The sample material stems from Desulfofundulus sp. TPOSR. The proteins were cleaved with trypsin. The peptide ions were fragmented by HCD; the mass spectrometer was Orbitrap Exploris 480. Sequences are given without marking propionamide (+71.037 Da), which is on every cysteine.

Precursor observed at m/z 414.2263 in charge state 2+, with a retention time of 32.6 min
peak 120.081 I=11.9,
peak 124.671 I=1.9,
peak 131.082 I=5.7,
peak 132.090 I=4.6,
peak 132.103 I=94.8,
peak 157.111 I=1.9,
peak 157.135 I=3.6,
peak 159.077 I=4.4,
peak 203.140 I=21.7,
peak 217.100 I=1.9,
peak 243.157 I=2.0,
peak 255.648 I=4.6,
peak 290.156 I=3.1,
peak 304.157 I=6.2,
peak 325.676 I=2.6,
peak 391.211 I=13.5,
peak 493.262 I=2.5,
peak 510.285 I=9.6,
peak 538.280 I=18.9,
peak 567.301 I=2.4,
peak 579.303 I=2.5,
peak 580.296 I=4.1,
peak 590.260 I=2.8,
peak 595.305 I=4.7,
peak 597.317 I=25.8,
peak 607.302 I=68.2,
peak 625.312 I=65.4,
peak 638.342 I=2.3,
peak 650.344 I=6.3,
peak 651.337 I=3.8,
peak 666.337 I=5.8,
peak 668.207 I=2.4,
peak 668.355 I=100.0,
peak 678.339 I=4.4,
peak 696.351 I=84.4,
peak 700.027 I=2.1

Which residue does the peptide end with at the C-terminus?
Leucine or isoleucine, L/I.

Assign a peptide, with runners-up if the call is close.
RFSFSAL
Confidence in the match: 95%

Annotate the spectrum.
668.355 is a6; 132.103 is y1; 696.351 is b6; 607.302 is b5-H2O; 625.312 is b5; 597.317 is a5; 203.140 is y2; 538.280 is b4; 391.211 is b3; 120.081 is imm. F; 510.285 is a4; 304.157 is b5-H2O++; 131.082 is int(SA-CO); 159.077 is int(SA); 678.339 is b6-H2O

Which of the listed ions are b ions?
b3, b4, b5 and b6.

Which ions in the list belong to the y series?
y1 and y2.

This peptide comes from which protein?
Small ribosomal subunit protein uS5 (rpsE, A0A6N7ILV8, Desulfofundulus thermobenzoicus), residues 30 to 36 (other genes whose proteins hold it: 1).